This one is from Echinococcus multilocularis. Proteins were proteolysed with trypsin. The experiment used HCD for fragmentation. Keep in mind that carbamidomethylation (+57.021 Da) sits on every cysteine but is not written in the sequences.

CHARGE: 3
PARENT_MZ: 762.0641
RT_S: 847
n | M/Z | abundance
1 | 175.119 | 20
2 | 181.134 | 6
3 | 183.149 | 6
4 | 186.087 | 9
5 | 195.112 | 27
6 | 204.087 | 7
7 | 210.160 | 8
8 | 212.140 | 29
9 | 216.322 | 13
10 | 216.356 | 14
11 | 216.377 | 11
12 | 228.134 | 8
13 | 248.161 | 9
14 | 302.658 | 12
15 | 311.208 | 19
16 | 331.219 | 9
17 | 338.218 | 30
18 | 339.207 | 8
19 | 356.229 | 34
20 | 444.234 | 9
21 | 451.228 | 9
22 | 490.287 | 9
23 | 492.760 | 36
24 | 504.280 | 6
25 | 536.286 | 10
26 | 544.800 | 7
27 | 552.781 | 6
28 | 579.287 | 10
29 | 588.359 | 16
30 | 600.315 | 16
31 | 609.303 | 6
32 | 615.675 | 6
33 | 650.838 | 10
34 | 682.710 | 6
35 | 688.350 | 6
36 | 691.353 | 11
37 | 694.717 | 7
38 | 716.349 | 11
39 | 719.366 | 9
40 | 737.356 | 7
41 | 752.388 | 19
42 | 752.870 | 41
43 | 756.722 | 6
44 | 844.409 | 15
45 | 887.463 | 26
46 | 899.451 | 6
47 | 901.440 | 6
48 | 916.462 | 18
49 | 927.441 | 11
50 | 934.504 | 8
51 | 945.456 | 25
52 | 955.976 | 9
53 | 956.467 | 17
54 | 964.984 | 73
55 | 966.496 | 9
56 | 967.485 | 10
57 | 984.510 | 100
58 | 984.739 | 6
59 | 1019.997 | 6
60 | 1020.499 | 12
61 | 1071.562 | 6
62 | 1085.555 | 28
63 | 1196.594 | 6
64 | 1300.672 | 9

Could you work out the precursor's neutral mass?
Multiplying (m/z − 1.00728) by 3 gives a neutral mass of 2283.170 Da.

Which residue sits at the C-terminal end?
Lysine (K).

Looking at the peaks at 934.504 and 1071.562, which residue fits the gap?
A gap of 137.058 fits histidine (H), residue mass 137.059.

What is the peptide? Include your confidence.
KVQPPQQQHQTPPASQQQTK
Certainty: very high, 99%
Competing matches: none close

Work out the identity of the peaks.
y2: 248.16
y4: 504.28
y6: 719.37
y8: 887.46
y8++: 444.23
y9: 984.51
y9++: 492.76
y10: 1085.56
y16++: 916.46
y17++: 964.98
b3: 356.23
b8: 934.50
b9: 1071.56
b9++: 536.29
b10++: 600.32
b11: 1300.67
b11++: 650.84
y9-H2O: 966.50
y9-NH3: 967.49
y11-NH3: 1196.59
y17-H2O++: 955.98
y17-NH3++: 956.47
y18-H2O++: 1020.00
y18-NH3++: 1020.50
b2-H2O: 210.16
b3-H2O: 338.22
b3-NH3: 339.21
internal PP: 195.11
internal VQ: 228.13
internal QPPQ: 451.23
internal PPQQQ: 579.29
internal PPASQQ: 609.30
internal PPQQQH: 716.35

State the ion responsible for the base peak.
m/z 984.510 represents y9, namely the last 9 residues (PPASQQQTK), charge 1+.

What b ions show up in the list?
b3, b8, b9, b10 and b11.

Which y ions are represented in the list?
y2, y4, y6, y8, y9, y10, y16 and y17.

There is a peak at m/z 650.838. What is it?
m/z 650.838 is due to b11++, that is, the first 11 residues (KVQPPQQQHQT), charge 2+.